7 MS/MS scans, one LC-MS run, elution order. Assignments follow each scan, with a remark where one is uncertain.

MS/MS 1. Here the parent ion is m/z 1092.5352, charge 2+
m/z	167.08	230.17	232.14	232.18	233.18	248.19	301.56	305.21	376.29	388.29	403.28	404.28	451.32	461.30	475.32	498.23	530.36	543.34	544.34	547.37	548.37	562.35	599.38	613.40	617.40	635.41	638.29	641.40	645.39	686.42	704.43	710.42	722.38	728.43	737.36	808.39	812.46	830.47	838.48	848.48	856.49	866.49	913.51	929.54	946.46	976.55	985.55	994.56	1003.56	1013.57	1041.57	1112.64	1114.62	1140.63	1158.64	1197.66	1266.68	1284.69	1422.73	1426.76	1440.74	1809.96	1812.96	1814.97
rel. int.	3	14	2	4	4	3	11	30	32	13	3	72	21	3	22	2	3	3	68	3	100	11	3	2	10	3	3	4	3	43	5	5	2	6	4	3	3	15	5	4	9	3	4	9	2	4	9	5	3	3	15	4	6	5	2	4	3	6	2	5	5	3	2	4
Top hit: (tmtpro)-VAS(ph)PSQGQVGSSS(ph)PK(tmtpro)
Confidence in the match: low, 45%
Competing matches: (tmtpro)-VAS(ph)PSQGQVGSS(ph)SPK(tmtpro) [very low, 35%]; (tmtpro)-VASPS(ph)QGQVGSSS(ph)PK(tmtpro) [very low, 10%]; (tmtpro)-VASPS(ph)QGQVGSS(ph)SPK(tmtpro) [very low, 10%]
Localization is not certain.
Source protein: Plakophilin-4 (Pkp4, Q68FH0) | Precursor neutral mass: 2183.056 Da
Peak labels for the leading candidate: 548.37 y2, 404.28 b1, 544.34 b3-H3PO4, 376.29 a1, 305.21 intact tag, 475.32 b2, 451.32 y1, 1041.57 b8-H3PO4, 617.40 y3-H3PO4, 856.49 b6-H3PO4, 728.43 b5-H3PO4, 1284.69 b11-H3PO4, 1140.63 b9-H3PO4, 704.43 y4-H3PO4, 848.48 y6-H3PO4, 913.51 b7-H3PO4, 641.40 b4-H3PO4, 1197.66 b10-H3PO4, 530.36 y2-H2O, 808.39 b5-H2O, 946.46 y6, 498.23 PSQGQ internal

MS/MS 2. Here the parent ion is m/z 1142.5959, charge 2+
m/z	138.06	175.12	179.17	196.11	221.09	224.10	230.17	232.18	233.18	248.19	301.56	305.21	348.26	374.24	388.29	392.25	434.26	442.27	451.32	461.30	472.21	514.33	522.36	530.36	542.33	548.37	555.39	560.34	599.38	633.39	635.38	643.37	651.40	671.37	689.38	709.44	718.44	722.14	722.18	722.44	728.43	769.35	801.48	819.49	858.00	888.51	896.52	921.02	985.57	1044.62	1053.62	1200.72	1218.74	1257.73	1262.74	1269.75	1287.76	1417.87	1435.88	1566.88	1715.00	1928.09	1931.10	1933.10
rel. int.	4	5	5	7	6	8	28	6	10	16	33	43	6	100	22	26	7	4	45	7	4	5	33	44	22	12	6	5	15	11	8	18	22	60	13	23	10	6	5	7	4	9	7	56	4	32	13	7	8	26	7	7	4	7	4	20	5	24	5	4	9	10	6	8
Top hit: (tmtpro)-S(ph)PAEPK(tmtpro)S(ph)PAEAK(tmtpro)
Confidence in the match: very high, 99%
Competing matches: none in contention
Modifications: a TMTpro tag on the N-terminus, phosphorylation on S1, a TMTpro tag on K6, phosphorylation on S7 and a TMTpro tag on K12 | Cleavages seen: 7 of 11 | Source protein: Neurofilament heavy polypeptide (Nefh, P19246) | Precursor neutral mass: 2283.177 Da
Peak labels: 671.37 b4-H3PO4, 819.49 y5, 451.32 y1, 305.21 intact tag, 522.36 y2, 888.51 y6-H3PO4, 1417.87 y8-H3PO4, 709.44 y8-H3PO4(2+), 542.33 b3-H3PO4, 651.40 y3, 633.39 y3-H2O, 1715.00 y11-H3PO4, 769.35 b4, 1200.72 b6-H3PO4, 801.48 y5-H2O, 722.44 y4, 472.21 b1, 858.00 y11-H3PO4(2+)

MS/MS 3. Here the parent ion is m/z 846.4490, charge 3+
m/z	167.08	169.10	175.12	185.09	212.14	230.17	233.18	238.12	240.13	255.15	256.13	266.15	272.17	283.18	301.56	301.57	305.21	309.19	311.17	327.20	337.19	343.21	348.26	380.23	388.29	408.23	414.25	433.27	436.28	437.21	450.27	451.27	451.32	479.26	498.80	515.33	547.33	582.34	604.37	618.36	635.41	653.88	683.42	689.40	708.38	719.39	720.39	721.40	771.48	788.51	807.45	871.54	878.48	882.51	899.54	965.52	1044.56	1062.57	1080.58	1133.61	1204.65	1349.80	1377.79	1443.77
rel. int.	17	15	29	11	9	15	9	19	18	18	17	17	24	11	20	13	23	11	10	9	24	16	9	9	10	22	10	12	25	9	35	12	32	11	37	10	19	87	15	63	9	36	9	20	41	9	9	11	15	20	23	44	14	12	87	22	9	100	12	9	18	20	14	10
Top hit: (tmtpro)-RAPAAQPPAAAAPSAVGS(ph)PAAAPR
Confidence in the match: very high, 99%
Competing matches: none in contention
Modifications: a TMTpro tag on the N-terminus and phosphorylation on S18 | Cleavages seen: 12 of 23 | Precursor neutral mass: 2536.325 Da
Peak labels: 899.54 b6, 582.34 y6, 618.36 b10(2+), 871.54 a6, 708.38 y8-H3PO4, 498.80 b7(2+), 653.88 b11(2+), 450.27 b6(2+), 175.12 y1, 337.19 PPAA internal, 272.17 y2, 305.21 intact tag, 807.45 y9-H3PO4, 965.52 y11-H3PO4, 408.23 PPAAA internal, 1349.80 a12, 689.40 b12(2+), 547.33 b8(2+), 238.12 APS-H2O internal, 1204.65 y14-H3PO4, 255.15 y2-NH3, 240.13 APA internal, 266.15 PPA internal, 256.13 APS internal, 167.08 PS-H2O internal, 343.21 y3, 771.48 b5, 169.10 AP internal, 1377.79 b12, 878.48 y10-H3PO4, 882.51 b6-NH3, 185.09 PS internal, 479.26 PPAAAA internal, 515.33 b2-NH3, 414.25 y4, 1443.77 y17-H3PO4, 311.17 APAA internal, 683.42 b4-NH3

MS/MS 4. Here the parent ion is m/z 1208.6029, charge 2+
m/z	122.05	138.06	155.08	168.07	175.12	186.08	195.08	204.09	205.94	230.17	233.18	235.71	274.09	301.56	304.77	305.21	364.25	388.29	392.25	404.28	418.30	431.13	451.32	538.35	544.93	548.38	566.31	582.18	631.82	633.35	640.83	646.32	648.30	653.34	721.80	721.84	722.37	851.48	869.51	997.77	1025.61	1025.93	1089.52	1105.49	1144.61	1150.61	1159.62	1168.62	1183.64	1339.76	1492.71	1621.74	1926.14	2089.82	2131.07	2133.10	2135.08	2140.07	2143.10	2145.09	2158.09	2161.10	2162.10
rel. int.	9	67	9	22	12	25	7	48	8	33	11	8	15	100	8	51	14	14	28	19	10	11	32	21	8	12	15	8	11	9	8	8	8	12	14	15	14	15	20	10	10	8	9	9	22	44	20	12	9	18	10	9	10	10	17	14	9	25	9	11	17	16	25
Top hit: (tmtpro)-SSSSS(ph)QESLNRPFSSK(tmtpro)
Confidence in the match: high, 90%
Competing matches: none in contention
Modifications: a TMTpro tag on the N-terminus, phosphorylation on S5 and a TMTpro tag on K16 | Cleavages seen: 8 of 15 | Source protein: CLIP-associating protein 2 (Clasp2, Q8BRT1) | Precursor neutral mass: 2415.191 Da
Peak labels: 305.21 intact tag, 451.32 y1, 392.25 b1, 538.35 y2, 869.51 y5, 1159.62 p-H3PO4(2+), 1339.76 y9, 566.31 b3, 722.37 b5-H3PO4, 364.25 a1, 653.34 b4, 1025.61 y6

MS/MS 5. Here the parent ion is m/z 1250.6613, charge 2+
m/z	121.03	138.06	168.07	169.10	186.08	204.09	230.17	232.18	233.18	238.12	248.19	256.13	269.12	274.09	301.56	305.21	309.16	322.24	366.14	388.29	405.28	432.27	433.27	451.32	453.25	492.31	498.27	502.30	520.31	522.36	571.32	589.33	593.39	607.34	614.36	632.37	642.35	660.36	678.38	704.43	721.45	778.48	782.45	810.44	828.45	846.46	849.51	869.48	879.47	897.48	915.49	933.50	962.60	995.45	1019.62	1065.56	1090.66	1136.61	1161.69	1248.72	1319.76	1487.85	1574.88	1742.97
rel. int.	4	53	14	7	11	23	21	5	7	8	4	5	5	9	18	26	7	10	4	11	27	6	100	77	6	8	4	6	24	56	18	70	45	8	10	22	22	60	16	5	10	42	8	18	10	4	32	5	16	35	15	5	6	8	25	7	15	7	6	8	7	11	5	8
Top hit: (tmtpro)-QSSAPAS(ph)PAASAAGLAGQAAK(tmtpro)
Confidence in the match: high, 95%
Competing matches: none in contention
Modifications: a TMTpro tag on the N-terminus, phosphorylation on S7 and a TMTpro tag on K21 | Cleavages seen: 18 of 20 | Source protein: Calcium/calmodulin-dependent protein kinase II gamma (Camk2g, A0A286YCW8) | Precursor neutral mass: 2499.308 Da
Peak labels: 433.27 b1, 451.32 y1, 589.33 b3-H2O, 660.36 b4-H2O, 522.36 y2, 593.39 y3, 778.48 y5, 849.51 y6, 405.28 a1, 305.21 intact tag, 1019.62 y8, 520.31 b2, 678.38 b4, 1090.66 y9, 915.49 b7-H3PO4, 1487.85 y14, 828.45 b6-H2O, 721.45 y4, 995.45 b7-H2O, 1248.72 y11, 238.12 SAP-H2O internal, 492.31 a2, 607.34 b3, 1319.76 y12, 169.10 AP internal, 962.60 y7, 502.30 b2-H2O, 1161.69 y10, 704.43 y4-NH3, 256.13 SAP internal, 846.46 b6

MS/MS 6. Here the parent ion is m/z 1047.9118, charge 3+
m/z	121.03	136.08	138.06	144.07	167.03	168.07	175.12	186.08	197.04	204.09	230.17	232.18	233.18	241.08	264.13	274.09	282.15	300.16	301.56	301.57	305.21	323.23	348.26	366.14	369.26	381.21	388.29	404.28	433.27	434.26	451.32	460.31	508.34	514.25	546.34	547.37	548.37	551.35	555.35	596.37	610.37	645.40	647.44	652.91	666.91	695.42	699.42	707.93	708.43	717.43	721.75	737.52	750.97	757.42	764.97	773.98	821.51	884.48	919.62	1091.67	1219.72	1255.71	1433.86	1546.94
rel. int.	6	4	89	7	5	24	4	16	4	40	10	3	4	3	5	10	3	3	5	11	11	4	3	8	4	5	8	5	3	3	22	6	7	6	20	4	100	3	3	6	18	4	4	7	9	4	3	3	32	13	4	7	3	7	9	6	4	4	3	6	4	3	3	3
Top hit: (tmtpro)-K(tmtpro)LS(ph)GDQITLPTTVDYSSVPK(tmtpro)
Confidence in the match: very high, 99%
Competing matches: none in contention
Modifications: a TMTpro tag on the N-terminus, a TMTpro tag on K1, phosphorylation on S3 and a TMTpro tag on K20 | Cleavages seen: 5 of 19 | Source protein: Receptor-binding cancer antigen expressed on SiSo cells (Ebag9, Q9D0V7) | Precursor neutral mass: 3140.714 Da
Peak labels: 548.37 y2, 451.32 y1, 546.34 b5-H3PO4(2+), 610.37 b6-H3PO4(2+), 305.21 intact tag, 666.91 b7-H3PO4(2+), 737.52 b1, 757.42 b8-H2O(2+), 460.31 b3-H3PO4(2+), 773.98 b9-H3PO4(2+), 514.25 PTTVD internal, 1091.67 b5-H3PO4, 821.51 y5, 369.26 b1(2+), 136.08 Y immonium, 647.44 y3, 1219.72 b6-H3PO4, 282.15 PTT-H2O internal, 1433.86 b8-H3PO4, 300.16 PTT internal, 1546.94 b9-H3PO4, 919.62 b3-H3PO4

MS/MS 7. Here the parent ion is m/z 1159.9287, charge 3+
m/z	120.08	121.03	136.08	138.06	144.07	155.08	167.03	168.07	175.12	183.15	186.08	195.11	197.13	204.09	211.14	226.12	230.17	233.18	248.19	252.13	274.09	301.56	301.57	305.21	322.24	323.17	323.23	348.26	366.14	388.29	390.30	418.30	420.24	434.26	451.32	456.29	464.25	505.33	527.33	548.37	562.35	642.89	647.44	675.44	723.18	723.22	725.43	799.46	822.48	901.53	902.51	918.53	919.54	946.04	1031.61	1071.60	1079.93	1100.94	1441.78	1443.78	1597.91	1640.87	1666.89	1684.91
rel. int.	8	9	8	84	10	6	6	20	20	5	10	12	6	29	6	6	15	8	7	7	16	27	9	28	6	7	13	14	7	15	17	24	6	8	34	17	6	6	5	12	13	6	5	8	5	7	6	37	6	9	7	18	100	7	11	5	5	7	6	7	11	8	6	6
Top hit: (tmtpro)-LSGINEIPRPFS(ph)PPVTSNTS(ph)PPPTAPLAR
Confidence in the match: moderate, 80%
Competing matches: (tmtpro)-LSGINEIPRPFS(ph)PPVTS(ph)NTSPPPTAPLAR [very low, 10%]
Localization is not certain.
Source protein: F-BAR domain only protein 2 (Fcho2, Q3UQN2) | Precursor neutral mass: 3476.764 Da
Peak labels for the leading candidate: 919.54 y9, 799.46 b12-H3PO4(2+), 305.21 intact tag, 418.30 b1, 175.12 y1, 918.53 b6, 456.29 y4, 390.30 a1, 562.35 b3, 1597.91 b12-H3PO4, 1031.61 b7, 901.53 y9-H2O, 120.08 F immonium, 675.44 b4, 902.51 y9-NH3, 946.04 b15-H3PO4(2+), 464.25 PPPTA internal, 505.33 b2, 822.48 y8, 1684.91 y17-H3PO4, 725.43 y7, 642.89 b9(2+), 527.33 y5, 647.44 a4

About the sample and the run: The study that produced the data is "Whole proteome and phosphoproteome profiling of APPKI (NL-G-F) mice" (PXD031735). The sample was prepared from Mus musculus. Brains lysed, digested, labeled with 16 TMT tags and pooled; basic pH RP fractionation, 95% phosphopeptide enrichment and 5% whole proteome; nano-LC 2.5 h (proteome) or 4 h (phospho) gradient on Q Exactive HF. Recorded for this sample: material: brain. Protein cleavage by trypsin. The mass spectrometer used was Q Exactive HF, with HCD as the fragmentation method.